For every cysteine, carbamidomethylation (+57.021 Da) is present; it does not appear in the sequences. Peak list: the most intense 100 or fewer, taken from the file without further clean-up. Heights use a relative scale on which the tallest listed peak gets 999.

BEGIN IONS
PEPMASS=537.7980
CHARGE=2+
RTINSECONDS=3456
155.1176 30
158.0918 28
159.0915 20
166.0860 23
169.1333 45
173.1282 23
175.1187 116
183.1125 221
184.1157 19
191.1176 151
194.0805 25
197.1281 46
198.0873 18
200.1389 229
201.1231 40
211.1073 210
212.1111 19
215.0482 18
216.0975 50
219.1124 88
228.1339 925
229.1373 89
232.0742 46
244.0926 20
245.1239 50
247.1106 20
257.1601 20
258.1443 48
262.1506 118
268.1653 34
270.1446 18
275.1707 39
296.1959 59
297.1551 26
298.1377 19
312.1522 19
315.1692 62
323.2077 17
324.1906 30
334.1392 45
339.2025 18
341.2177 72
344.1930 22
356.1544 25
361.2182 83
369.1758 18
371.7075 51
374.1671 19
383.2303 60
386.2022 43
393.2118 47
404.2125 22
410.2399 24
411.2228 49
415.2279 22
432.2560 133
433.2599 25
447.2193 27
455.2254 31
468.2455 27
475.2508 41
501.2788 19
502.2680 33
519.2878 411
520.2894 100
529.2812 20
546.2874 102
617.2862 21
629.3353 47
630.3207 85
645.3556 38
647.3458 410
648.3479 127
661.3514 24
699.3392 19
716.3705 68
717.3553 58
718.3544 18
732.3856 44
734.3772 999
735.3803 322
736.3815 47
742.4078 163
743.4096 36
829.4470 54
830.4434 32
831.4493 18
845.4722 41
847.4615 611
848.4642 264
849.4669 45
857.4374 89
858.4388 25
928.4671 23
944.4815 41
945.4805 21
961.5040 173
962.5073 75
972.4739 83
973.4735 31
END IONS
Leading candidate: LNLSQSAVSR, 0.99
Modified residues: none; Chemical formula: C44H79N15O16; Error: -1.4 ppm; Matched intensity: 78%; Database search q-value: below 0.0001; Protein match: Transcriptional regulator, LysR family (SPO1872, Q5LS96); Species: Ruegeria pomeroyi; Residues whose order the peaks leave open: none
Peak labels: y1-NH3 158.0918, int. LS-CO 173.1282, y1 175.1187, int. LS-H2O 183.1125, int. LS-H2O isotope 184.1157, int. SQ-H2O 198.0873, a2 200.1389, int. LS 201.1231, b2-NH3 211.1073, b2-NH3 isotope 212.1111, int. SQ 216.0975, b2 228.1339, b2 isotope 229.1373, y2-NH3 245.1239, int. SAV 258.1443, y2 262.1506, y6-H2O++ 315.1692, b3-H2O 323.2077, b3-NH3 324.1906, b3 341.2177, y3-NH3 344.1930, y3 361.2182, int. SQSA 374.1671, int. QSAV 386.2022, b4-H2O 410.2399, b4-NH3 411.2228, y4-NH3 415.2279, y4 432.2560, y4 isotope 433.2599, y5-H2O 501.2788, y5 519.2878, y5 isotope 520.2894, precursor-NH3++ 529.2812, y6-H2O 629.3353, y6-NH3 630.3207, y6 647.3458, y6 isotope 648.3479, y7-H2O 716.3705, y7-NH3 717.3553, y7-NH3 isotope 718.3544, y7 734.3772, y7 isotope 735.3803, y7 2nd isotope 736.3815, y8-H2O 829.4470, y8-H2O isotope 830.4434, y8-H2O 2nd isotope 831.4493, y8 847.4615, y8 isotope 848.4642, y8 2nd isotope 849.4669, y9-NH3 944.4815, y9-NH3 isotope 945.4805, y9 961.5040, y9 isotope 962.5073
Probably co-isolated: FADPVAAEQK/2 at m/z 538.28, with b2 219.1124, y2 275.1707, b3 334.1392, y3 404.2125, y4 475.2508, y5 546.2874, y6 645.3556, y7 742.4078, y8 857.4374, y9 928.4671

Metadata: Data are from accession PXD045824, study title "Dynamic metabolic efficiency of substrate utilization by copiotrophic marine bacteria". Species listed for the study: Alteromonas macleodii and Ruegeria pomeroyi DSS-3. Experimental condition: strain: DSS-3; material: cells; medium: acetate. Digestion enzyme: trypsin. MS instrument: Orbitrap Fusion.